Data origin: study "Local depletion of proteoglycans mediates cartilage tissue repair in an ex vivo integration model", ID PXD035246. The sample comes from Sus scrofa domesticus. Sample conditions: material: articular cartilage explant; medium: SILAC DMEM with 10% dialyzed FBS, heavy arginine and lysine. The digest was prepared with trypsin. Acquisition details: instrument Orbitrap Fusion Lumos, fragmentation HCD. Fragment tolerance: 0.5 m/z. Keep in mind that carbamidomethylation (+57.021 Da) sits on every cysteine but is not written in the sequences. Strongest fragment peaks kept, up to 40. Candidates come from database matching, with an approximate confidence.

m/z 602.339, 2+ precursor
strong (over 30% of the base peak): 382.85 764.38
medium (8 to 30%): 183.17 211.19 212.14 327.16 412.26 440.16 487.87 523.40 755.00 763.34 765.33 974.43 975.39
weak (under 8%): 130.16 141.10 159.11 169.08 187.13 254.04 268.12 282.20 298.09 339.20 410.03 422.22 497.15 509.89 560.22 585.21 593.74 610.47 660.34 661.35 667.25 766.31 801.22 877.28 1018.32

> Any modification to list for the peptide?
Yes. To be listed: a heavy SILAC label on R13.

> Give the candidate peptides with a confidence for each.
1. ASAPLPGLSAPGR(+10) (99%)

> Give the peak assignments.
339.20 (y3 +PGR(+10)), 410.03 (y4 +A), 497.15 (y5 +S), 667.25 (y7 +GL), 764.38 (y8 +P), 382.85 (y8^2+), 974.43 (y10 +PL), 487.87 (y10^2+), 523.40 (y11^2+ +A), 159.11 (b2 +AS), 327.16 (b4 +AP), 440.16 (b5 +L), 141.10 (b2-H2O), 422.22 (b5-H2O), 412.26 (a5), 765.33 (y8 13C), 975.39 (y10 13C)